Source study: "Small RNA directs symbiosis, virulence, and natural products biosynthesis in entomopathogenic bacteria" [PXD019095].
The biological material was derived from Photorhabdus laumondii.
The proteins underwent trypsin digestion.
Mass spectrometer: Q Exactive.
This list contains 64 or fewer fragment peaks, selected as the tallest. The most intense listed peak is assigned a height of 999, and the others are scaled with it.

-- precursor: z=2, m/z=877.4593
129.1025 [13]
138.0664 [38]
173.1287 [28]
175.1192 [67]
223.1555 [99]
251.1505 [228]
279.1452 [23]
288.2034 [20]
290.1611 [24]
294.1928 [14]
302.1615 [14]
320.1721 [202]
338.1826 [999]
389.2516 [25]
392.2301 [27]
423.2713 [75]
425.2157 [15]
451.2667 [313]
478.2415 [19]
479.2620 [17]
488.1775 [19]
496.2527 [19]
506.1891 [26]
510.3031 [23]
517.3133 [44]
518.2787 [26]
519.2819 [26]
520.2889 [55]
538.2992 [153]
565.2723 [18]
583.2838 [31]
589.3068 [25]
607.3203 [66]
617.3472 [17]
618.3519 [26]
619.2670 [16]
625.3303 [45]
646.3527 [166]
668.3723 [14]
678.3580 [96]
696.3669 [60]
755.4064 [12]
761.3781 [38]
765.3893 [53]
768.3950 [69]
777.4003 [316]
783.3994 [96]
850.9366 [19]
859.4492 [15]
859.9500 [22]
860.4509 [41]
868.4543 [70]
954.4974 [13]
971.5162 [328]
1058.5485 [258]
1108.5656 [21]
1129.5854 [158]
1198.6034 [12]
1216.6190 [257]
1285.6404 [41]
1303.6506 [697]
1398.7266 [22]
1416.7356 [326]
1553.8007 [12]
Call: SLHLSSASPIDEQTLR
ID confidence: 99%
Molecular formula: C74H124N22O27; Monoisotopic mass: 1752.9006 Da; Share of listed intensity explained: 91%; From protein: Class II histone deacetylase (GPY51_03950, A0A6L9JK33); Residues: 61-76; Protein's organism: Photorhabdus laumondii; Peptide ends: one end was not made by the enzyme; Residues the ladder does not order: S1-L2, P9-I10
Assignments:
* 173.1287 = a2
* 175.1192 = y1
* 223.1555 = internal-LH-28
* 251.1505 = internal-LH
* 288.2034 = y2
* 320.1721 = b3-18
* 338.1826 = b3
* 389.2516 = y3
* 423.2713 = a4
* 425.2157 = internal-HLSS
* 451.2667 = b4
* 510.3031 = a5
* 517.3133 = y4
* 520.2889 = b5-18
* 538.2992 = b5
* 607.3203 = b6-18
* 625.3303 = b6
* 646.3527 = y5
* 668.3723 = a7
* 678.3580 = b7-18
* 696.3669 = b7
* 755.4064 = a8
* 761.3781 = y6
* 765.3893 = b8-18
* 768.3950 = y14-18^2+
* 777.4003 = y14^2+
* 783.3994 = b8
* 868.4543 = parent-18^2+
* 954.4974 = y8-17
* 971.5162 = y8
* 1058.5485 = y9
* 1108.5656 = b11
* 1129.5854 = y10
* 1198.6034 = y11-18
* 1216.6190 = y11
* 1285.6404 = y12-18
* 1303.6506 = y12
* 1398.7266 = y13-18
* 1416.7356 = y13
* 1553.8007 = y14